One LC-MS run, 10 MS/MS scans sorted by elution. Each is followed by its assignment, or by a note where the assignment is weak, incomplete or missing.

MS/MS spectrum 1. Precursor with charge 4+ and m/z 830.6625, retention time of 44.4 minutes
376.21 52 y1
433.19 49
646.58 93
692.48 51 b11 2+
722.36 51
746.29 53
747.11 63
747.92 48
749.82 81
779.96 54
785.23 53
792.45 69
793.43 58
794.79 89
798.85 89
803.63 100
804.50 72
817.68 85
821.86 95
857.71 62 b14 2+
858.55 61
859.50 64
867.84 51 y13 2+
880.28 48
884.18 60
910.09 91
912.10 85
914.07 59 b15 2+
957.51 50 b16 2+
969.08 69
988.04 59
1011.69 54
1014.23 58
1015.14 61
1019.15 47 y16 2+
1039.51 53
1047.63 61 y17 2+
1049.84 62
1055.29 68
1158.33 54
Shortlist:
1. [+229.1629]-RGPNYTSGYGTNSELSNPSETESERK[+229.1629] selected as M+1 (medium, 70%)
2. other (very low, 30%)

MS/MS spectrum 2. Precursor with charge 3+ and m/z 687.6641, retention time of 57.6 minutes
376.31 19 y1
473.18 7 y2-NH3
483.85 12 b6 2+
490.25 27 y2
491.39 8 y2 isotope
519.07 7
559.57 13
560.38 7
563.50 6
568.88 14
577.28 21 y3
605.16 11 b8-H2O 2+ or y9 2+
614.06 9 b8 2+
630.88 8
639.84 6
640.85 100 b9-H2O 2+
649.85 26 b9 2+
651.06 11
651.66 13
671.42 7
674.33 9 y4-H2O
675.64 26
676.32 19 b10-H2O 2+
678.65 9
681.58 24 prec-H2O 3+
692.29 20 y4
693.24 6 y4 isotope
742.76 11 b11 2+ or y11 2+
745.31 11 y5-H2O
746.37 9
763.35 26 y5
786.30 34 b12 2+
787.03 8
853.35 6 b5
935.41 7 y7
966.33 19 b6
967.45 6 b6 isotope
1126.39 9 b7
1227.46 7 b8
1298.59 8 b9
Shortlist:
1. [+229.1629]-GQYC[+57.0215]DIC[+57.0215]TAAN[+0.9840]SNK[+229.1629] (fairly high, 90%)
2. [+229.1629]-GQYC[+57.0215]DIC[+57.0215]TAANSN[+0.9840]K[+229.1629] (very low, 5%)
The site of the modification is ambiguous.
Bonds covered: 9 of 13

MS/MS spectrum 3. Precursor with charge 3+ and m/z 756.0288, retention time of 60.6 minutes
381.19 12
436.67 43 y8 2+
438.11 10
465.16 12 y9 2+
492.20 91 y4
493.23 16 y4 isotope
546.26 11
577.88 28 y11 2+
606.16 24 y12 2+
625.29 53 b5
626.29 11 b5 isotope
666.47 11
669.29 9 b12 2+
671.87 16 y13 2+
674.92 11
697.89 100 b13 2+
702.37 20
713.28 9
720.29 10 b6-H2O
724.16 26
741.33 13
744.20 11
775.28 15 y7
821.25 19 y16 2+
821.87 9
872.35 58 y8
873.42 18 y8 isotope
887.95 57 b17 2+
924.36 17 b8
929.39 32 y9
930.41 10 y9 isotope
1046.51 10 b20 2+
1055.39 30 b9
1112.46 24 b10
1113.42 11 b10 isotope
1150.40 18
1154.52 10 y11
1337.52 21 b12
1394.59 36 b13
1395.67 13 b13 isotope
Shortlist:
1. [+229.1629]-GPP[+15.9949]GAP[+15.9949]GEMGPQGPPGEP[+15.9949]GFR (very low, 35%)
2. other (medium, 65%)

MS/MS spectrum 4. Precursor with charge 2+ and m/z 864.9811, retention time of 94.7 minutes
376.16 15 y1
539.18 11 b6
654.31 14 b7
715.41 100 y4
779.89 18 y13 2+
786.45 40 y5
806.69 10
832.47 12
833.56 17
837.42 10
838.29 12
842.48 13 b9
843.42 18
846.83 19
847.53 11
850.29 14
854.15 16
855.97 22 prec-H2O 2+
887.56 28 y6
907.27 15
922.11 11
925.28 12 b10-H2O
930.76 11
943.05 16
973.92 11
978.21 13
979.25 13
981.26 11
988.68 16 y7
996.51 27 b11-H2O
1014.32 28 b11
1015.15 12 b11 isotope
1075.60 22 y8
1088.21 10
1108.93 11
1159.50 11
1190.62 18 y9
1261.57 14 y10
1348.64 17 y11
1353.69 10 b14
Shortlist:
1. LGPISADSTTAPLEK[+229.1629] (high, 99%)
Bonds covered: 10 of 14

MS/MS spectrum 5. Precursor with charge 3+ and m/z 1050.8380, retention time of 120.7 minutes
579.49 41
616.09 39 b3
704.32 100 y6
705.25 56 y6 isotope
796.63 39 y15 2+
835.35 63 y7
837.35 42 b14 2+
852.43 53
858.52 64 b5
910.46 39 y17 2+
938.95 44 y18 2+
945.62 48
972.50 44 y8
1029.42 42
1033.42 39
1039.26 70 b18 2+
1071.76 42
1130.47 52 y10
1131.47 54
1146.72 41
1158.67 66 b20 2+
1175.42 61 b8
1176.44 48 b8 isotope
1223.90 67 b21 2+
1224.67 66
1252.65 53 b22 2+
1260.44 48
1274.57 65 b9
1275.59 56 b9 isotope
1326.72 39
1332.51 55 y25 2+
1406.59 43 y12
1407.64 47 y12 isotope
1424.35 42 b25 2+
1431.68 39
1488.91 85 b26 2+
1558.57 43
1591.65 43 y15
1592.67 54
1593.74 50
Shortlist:
1. [+229.1629]-QEELESTEVGVQ[+0.9840]GGAFEGTHMGPFVER (medium, 65%)
2. [+229.1629]-QEELESTEVGVQGGAFEGTHMGPFVER selected as M+1 (very low, 20%)
3. other (very low, 15%)
Either deamidation, or the instrument picked a heavier isotope.

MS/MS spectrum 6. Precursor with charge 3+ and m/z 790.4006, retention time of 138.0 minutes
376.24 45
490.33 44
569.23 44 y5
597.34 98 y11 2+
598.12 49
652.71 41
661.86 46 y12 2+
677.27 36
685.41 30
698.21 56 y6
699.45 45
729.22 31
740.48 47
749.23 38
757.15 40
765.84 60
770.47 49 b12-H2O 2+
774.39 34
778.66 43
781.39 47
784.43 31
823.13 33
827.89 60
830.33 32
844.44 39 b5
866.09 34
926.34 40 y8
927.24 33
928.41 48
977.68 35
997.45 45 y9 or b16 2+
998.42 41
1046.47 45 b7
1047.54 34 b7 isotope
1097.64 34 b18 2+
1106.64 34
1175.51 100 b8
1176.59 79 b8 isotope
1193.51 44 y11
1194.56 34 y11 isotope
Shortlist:
1. [+229.1629]-LWSLDSDEPVADIEGHTVR selected as M+1 (fairly high, 90%)
Bonds covered: 7 of 18

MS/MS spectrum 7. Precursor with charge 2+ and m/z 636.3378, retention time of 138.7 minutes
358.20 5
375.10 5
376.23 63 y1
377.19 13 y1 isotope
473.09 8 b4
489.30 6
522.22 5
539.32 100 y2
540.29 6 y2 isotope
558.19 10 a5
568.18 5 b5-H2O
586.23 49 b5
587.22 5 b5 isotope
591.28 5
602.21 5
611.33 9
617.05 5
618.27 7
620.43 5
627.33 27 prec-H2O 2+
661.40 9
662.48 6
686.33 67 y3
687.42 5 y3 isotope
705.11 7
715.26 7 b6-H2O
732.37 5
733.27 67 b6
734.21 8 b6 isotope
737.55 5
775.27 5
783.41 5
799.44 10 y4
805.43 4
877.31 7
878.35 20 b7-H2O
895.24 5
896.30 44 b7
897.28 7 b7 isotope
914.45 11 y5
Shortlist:
1. DLEDLFYK[+229.1629] (high, 99%)
Bonds covered: 5 of 7

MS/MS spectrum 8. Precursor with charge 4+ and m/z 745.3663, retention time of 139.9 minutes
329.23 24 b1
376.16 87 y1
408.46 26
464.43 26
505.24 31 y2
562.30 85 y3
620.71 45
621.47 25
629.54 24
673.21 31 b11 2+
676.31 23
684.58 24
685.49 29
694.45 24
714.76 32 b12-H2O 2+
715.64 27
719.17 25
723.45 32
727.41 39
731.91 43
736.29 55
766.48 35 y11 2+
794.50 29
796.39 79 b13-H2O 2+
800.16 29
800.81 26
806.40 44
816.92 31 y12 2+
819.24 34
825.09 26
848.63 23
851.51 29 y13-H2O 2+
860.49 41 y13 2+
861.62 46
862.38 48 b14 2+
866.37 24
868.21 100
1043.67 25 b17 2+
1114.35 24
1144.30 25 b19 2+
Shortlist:
1. [+229.1629]-VPESTGEESLSTYIFESNSEGEK[+229.1629] selected as M+1 (low, 60%)
2. [+229.1629]-VPESTGEESLSTYIFESN[+0.9840]SEGEK[+229.1629] (very low, 25%)
Either deamidation, or the instrument picked a heavier isotope.

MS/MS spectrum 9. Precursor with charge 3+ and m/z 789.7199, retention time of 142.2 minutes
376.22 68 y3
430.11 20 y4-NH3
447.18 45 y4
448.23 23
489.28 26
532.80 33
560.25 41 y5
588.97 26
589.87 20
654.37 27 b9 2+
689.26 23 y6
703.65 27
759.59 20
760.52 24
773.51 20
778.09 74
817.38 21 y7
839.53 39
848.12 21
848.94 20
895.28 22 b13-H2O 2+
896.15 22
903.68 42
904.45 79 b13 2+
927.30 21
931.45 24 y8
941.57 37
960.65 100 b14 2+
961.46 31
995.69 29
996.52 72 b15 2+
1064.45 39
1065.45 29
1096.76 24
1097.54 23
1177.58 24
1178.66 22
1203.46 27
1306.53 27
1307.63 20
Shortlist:
1. [+229.1629]-FEMLN[+0.9840]AELEENQELANSR (low, 45%)
2. [+229.1629]-FEMLNAELEENQELANSR selected as M+1 (very low, 35%)
3. other (very low, 20%)
Either deamidation, or the instrument picked a heavier isotope.

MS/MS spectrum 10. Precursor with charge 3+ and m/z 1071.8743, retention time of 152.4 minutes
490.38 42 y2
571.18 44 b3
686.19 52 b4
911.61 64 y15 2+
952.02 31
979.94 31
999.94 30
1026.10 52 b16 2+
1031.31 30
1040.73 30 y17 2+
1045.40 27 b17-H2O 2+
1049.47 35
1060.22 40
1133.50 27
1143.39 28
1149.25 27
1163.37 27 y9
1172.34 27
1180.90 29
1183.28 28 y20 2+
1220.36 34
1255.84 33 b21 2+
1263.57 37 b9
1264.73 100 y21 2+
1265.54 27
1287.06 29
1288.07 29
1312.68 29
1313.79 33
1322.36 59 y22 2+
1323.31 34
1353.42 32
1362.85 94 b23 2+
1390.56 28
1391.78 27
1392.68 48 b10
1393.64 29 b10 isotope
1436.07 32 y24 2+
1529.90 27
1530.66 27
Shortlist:
1. [+229.1629]-LIDDYGVEEEPAELPEGTSLTVDNK[+229.1629] with a sodium ion in place of a proton (+21.982 Da) (unlocalised) (low, 40%)
2. other (low, 60%)

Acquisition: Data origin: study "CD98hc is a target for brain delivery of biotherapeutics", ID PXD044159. Sample: Homo sapiens. Cleaved with trypsin. For these measurements the instrument was Orbitrap Fusion and fragmentation was done by CID. MS2 resolution: low (0.5 m/z tolerance).